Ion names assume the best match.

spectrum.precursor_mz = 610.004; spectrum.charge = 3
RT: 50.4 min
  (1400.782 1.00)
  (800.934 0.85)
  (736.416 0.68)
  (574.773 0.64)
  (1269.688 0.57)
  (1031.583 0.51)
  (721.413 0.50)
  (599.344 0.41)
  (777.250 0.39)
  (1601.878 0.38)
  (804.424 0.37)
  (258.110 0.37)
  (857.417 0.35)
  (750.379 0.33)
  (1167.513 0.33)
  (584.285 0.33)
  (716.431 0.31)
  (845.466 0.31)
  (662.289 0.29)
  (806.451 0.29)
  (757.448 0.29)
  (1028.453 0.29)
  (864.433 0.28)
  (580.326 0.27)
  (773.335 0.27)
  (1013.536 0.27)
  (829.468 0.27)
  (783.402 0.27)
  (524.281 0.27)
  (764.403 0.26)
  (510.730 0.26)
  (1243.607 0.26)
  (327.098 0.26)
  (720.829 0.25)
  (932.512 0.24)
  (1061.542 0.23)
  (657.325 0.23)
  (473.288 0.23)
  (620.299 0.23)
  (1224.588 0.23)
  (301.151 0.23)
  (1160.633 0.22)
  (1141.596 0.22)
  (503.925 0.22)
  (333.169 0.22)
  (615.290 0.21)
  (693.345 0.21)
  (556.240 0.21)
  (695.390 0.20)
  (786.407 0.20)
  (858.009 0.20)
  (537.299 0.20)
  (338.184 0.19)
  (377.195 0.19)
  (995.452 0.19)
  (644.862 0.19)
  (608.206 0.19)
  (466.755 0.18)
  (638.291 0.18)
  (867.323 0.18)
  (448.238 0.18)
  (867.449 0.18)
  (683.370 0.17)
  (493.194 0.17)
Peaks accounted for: 716.431 [y6], 932.512 [y8 +SE], 466.755 [y8²⁺], 1031.583 [y9 +V], 580.326 [y10²⁺ +Q], 1400.782 [y12 +IQ], 736.416 [y13²⁺ +A], 800.934 [y14²⁺ +E], 1269.688 [y11-H2O]
Best match: INEAIQQVSEQLTARK
Estimated probability: 90%
Other possibilities: none in contention
Calculated mass: 1826.9850 Da; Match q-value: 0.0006; Precursor neutral mass: 1826.990 Da; Order taken from the database: I1-N2, I5-Q6, S9-E10, Q11-K16

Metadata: Enzyme used for proteolysis: trypsin. Acquired on timsTOF Pro.